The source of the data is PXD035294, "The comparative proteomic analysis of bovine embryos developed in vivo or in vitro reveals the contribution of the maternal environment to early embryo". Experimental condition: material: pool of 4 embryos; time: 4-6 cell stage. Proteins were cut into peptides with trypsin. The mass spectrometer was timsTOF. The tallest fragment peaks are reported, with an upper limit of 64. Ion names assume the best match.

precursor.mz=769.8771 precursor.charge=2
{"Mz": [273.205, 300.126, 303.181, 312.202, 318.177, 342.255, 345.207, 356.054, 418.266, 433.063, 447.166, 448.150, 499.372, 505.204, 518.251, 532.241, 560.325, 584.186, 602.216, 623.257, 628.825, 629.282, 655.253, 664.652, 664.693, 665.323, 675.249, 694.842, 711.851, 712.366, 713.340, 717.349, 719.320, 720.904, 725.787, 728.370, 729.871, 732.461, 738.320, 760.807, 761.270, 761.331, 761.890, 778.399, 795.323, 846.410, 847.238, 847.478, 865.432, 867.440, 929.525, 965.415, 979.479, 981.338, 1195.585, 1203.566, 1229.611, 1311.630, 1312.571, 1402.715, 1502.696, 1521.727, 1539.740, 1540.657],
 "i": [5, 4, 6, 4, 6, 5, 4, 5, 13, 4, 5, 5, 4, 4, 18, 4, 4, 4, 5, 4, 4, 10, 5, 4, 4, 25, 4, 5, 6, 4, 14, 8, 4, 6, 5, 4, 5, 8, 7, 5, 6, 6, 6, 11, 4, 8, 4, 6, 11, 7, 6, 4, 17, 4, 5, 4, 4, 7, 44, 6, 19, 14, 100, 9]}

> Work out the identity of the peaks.
| m/z | ion |
|---|---|
| 1312.571 | y11+ |
| 665.323 | y5+ |
| 518.251 | y4+ |
| 979.479 | y8+ |
| 713.340 | y12++ |
| 865.432 | y7+ |
| 778.399 | y6+ |
| 761.331 | b7+ |

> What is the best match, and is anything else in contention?
LIGEM[+15.9949]NSLFDEVR
Probability: 99%